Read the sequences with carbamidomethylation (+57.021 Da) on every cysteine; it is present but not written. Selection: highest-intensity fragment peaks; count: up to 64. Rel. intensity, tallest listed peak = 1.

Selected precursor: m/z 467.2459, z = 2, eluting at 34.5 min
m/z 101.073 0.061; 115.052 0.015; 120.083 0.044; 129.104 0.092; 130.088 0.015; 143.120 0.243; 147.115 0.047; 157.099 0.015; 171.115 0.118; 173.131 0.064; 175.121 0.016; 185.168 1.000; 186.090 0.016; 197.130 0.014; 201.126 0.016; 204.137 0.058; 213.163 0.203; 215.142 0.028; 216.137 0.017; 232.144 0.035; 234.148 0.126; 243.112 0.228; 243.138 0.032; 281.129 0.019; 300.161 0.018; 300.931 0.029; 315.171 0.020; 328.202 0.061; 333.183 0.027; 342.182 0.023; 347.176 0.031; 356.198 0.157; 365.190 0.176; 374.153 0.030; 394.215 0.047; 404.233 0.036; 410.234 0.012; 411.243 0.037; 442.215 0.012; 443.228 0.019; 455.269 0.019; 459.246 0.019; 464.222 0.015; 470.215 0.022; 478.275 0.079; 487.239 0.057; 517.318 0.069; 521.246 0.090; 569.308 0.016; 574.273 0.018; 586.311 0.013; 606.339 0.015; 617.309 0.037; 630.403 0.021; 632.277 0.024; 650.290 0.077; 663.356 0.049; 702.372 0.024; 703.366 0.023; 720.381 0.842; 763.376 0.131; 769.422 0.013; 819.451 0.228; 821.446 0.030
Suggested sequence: AVLEGMEGK [confident]
PTMs: none; Monoisotopic mass: 932.4637 Da; Precursor mass error: +14.5 ppm; Share of listed intensity explained: 18%; Bond coverage: 7 of 8; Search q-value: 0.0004; Measured neutral mass: 932.477 Da; Order not shown by the fragments: A1-V2
Marked peaks: 129.104: y1-H2O | 130.088: y1-NH3 | 143.120: a2 | 147.115: y1 | 171.115: b2 | 204.137: y2 | 315.171: y3-H2O | 333.183: y3 | 464.222: y4 | 521.246: y5 | 632.277: y6-H2O | 650.290: y6 | 763.376: y7

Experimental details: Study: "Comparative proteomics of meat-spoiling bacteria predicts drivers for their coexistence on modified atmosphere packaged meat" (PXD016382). Recorded for this sample: material: bacterial cells; medium: meat simulation medium; time: exponential growth phase. Digest: trypsin. The measurements used Q Exactive HF-X as the mass spectrometer and HCD for fragmentation.